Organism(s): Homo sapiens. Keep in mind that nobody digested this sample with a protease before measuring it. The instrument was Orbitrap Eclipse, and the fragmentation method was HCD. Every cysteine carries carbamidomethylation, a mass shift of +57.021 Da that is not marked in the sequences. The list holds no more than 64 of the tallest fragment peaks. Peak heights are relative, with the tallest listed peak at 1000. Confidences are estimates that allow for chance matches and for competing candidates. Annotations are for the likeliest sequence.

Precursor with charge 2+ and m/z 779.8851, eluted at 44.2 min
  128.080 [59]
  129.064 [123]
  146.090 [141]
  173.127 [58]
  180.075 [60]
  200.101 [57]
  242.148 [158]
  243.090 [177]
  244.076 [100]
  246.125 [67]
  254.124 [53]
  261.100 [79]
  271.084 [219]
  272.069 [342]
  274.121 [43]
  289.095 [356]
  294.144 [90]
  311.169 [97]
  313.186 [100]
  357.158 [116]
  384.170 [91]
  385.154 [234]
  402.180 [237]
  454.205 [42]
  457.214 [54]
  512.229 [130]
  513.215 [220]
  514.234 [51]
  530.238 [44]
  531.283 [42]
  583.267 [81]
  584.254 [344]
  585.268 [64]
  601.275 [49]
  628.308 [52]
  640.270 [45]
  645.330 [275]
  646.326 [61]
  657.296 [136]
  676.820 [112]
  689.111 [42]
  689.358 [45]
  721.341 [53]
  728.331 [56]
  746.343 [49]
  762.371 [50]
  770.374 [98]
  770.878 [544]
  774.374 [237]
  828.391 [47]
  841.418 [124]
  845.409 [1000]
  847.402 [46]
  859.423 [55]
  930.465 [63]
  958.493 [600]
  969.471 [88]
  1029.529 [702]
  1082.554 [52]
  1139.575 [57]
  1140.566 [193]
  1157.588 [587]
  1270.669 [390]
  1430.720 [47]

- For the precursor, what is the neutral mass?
  The value is 1557.756 Da, the product of (m/z − 1.00728) and 2.

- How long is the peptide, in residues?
  14 amino acid residues.

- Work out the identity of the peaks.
  531.283 y_5 | 645.330 y_6 +N | 774.374 y_7 +E | 845.409 y_8 +A | 958.493 y_9 +I | 1029.529 y_10 +A | 1157.588 y_11 +Q | 1270.669 y_12 +I | 289.095 b_2 +QC | 402.180 b_3 +I | 530.238 b_4 +Q | 601.275 b_5 +A | 628.308 b_11^2 | 721.341 b_13^2 +DA | 828.391 y_8-17 | 1139.575 y_11-18 | 1140.566 y_11-17 | 271.084 b_2-18 | 272.069 b_2-17 | 384.170 b_3-18 | 385.154 b_3-17 | 512.229 b_4-18 | 513.215 b_4-17 | 583.267 b_5-18 | 584.254 b_5-17 | 676.820 b_12-18^2 | 261.100 a_2 | 770.878 precursor-18^2 | 200.101 internal-QA | 242.148 internal-IQ | 246.125 internal-CI-28 | 274.121 internal-CI | 313.186 internal-IQA | 457.214 internal-NRAD

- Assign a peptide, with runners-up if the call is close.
  1) QCIQAIAENRADAV - 99%

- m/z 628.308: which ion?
  m/z 628.308 is assigned as b_11^2, that is, the first 11 residues (QCIQAIAENRA), charge 2+.

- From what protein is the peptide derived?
  Lactotransferrin (LTF, P02788), residues 63 to 76.

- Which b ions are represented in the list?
  b2, b3, b4, b5, b11 and b13.